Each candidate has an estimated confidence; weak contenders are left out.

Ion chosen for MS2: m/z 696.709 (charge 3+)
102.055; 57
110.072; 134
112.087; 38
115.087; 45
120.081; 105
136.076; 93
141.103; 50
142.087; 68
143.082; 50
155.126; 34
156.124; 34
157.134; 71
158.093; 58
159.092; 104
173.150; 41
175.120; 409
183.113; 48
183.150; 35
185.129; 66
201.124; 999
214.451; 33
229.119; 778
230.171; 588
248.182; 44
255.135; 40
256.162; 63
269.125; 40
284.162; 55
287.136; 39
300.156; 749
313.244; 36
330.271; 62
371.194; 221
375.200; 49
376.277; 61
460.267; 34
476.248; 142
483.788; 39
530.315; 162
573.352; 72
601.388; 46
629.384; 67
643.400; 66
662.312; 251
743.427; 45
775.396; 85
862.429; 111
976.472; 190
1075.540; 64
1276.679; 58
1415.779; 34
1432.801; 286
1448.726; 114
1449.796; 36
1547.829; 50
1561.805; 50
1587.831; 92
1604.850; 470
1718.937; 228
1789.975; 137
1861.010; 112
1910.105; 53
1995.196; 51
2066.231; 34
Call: DLAALGDK(tmt)VNSLGETAER 99%
Modifications: a TMT 6/10/11-plex tag on K8
Chemical formula: C85[13C]4H151N24[15N]O32
Calculated mass: 2087.1062 Da
Protein: Spectrin alpha chain, non-erythrocytic 1 (SPTAN1, Q13813)
Residues: 1281-1298
Taxon: Homo sapiens
Measured neutral mass: 2087.105 Da
Fragment matches: 175.12 [y1], 375.20 [y3], 476.25 [y4], 662.31 [y6], 775.40 [y7], 862.43 [y8], 976.47 [y9], 1075.54 [y10], 1432.80 [y11], 1547.83 [y12], 1604.85 [y13], 229.12 [b2], 300.16 [b3], 371.19 [b4], 158.09 [y1-NH3], 287.14 [y2-NH3], 1415.78 [y11-NH3], 1587.83 [y13-NH3], 201.12 [a2], 115.09 [internal-AA-CO], 143.08 [internal-AA], 157.13 [internal-LA-CO], 185.13 [internal-LA], 530.32 [internal-GDK(tmt)], 629.38 [internal-GDK(tmt)V], 643.40 [internal-LGDK(tmt)], 102.06 [imm(E)], 112.09 [imm(R-NH3)], 230.17 [intact tag]

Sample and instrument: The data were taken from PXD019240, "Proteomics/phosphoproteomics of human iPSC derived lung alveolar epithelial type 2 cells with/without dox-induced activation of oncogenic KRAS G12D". The sample was obtained from Homo sapiens. Recorded for this sample: strain: iPSC line with NKX2-1 GFP and SFTPC tdTomato reporters; material: iPSC-derived alveolar epithelial type 2 cells; genotype: doxycycline-inducible KRAS G12D in AAVS1; extract: whole proteome; tmt mix: doxycycline vs vehicle. Proteolytic enzyme: trypsin. Run on Q Exactive HF-X. Multiply charged fragments may be listed at their singly charged m/z, since the data were charge-deconvoluted.